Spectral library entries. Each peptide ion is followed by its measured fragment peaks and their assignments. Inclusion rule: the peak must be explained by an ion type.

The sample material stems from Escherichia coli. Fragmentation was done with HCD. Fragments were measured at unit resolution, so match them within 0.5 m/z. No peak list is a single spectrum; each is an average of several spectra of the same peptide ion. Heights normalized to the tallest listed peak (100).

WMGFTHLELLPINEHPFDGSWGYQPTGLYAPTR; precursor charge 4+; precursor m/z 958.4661
- 136.02   42 <immonium Y>
- 175.20   7 <y1>
- 373.14   11 <y3>
- 389.20   6 <y7^2>
- 444.25   7 <y4>
- 488.41   15 <y9^2>
- 607.30   26 <y5>
- 608.35   9 <y5 13C>
- 720.40   6 <y6>
- 777.51   9 <y7>
- 975.54   100 <y9>
- 976.57   43 <y9 13C>
- 1002.43   9 <b8>
- 1086.62   14 <y10-17>
- 1103.65   8 <y10>
- 1115.56   11 <b9>
- 1118.39   12 <b19^2>
- 1139.90   9 <y20^2>
- 1228.62   15 <b10>
- 1364.87   21 <b23^2>
- 1429.11   21 <b24^2>
Match confidence: near certain

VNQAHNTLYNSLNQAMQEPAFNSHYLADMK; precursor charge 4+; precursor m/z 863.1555
- 136.07   49 <immonium Y>
- 278.11   85 <y2>
- 439.97   35 <b8^2>
- 697.45   87 <y12^2>
- 765.39   39 <b7>
- 877.46   49 <y7>
- 878.48   58 <b8>
- 882.59   31 <y15-18^2>
- 891.53   77 <y15^2>
- 904.27   100 <b24^3>
- 927.16   66 <y16^2>
- 991.44   35 <y17^2>
- 1041.43   58 <b9>
- 1048.09   41 <y18^2>
- 1078.43   25 <y9>
- 1225.74   27 <y10>
- 1393.70   90 <y12>
- 1394.72   69 <y12 13C>
Match confidence: near certain

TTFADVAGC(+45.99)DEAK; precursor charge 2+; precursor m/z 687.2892
- 120.19   19 <immonium F>
- 129.11   15 <y1-18>
- 130.06   31 <y1-17>
- 147.19   17 <y1>
- 175.08   35 <a2>
- 185.06   32 <b2-18>
- 200.14   14 <y2-18>
- 203.03   26 <b2>
- 218.03   14 <y2>
- 329.19   12 <y3-18>
- 332.13   43 <b3-18>
- 347.18   13 <y3>
- 518.17   12 <b5-18>
- 536.32   10 <b5>
- 611.31   11 <y5>
- 668.20   55 <y6>
- 739.24   100 <y7>
- 740.29   9 <y7 13C>
- 838.28   44 <y8>
- 839.24   11 <y8 13C>
- 953.38   92 <y9>
- 954.44   18 <y9 13C>
- 1024.47   76 <y10>
- 1025.45   21 <y10 13C>
- 1171.46   73 <y11>
- 1172.56   14 <y11 13C>
Match confidence: near certain